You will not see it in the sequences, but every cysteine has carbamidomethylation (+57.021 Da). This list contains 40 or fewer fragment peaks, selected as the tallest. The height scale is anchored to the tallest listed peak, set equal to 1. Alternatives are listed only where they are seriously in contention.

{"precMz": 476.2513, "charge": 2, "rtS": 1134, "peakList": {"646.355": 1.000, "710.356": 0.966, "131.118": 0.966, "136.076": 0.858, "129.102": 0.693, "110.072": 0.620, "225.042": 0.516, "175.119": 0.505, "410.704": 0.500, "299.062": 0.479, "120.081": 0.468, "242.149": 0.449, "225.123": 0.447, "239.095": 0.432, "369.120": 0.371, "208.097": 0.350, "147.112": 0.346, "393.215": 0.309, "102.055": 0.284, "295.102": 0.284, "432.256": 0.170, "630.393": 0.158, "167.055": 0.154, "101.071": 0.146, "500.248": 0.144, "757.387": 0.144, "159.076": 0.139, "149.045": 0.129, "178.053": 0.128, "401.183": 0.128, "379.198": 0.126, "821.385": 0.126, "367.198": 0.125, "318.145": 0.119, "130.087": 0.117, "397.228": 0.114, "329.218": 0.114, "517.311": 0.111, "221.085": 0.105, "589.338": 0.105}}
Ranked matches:
1. LQGPYM[+15.9949]VK (0.90)
Mods: oxidation on M6 | Formula: C43H70N10O12S | Error: -1.6 ppm | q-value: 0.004 | Protein's organism: Homo sapiens | Residues the ladder does not order: L1-Q2, G3-Y5, M6-V7
Peaks accounted for: y1 +K at 147.112, y3 +M[+15.9949]V at 393.215, y6 +GPY at 710.356, b2 +LQ at 242.149, y1-18 at 129.102, y1-17 at 130.087, y3-64 at 329.218, y5-64 at 589.338, y6-64 at 646.355, y7-17 at 821.385, b2-17 at 225.123, b4-17 at 379.198, internal GPY at 318.145, immonium Q at 101.071, immonium Y at 136.076

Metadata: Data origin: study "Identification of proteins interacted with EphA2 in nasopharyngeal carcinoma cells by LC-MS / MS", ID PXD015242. This sample is of Homo sapiens origin. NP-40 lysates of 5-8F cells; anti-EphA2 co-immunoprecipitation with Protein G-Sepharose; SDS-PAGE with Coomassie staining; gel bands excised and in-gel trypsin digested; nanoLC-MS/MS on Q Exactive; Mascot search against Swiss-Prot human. Sample details: strain: 5-8F nasopharyngeal carcinoma cell line; material: cell lysate; health: nasopharyngeal carcinoma; extract: anti-EphA2 co-immunoprecipitate, SDS-PAGE in-gel tryptic digest. Protease used: trypsin. Peptides were fragmented with HCD and the spectra were recorded on Q Exactive.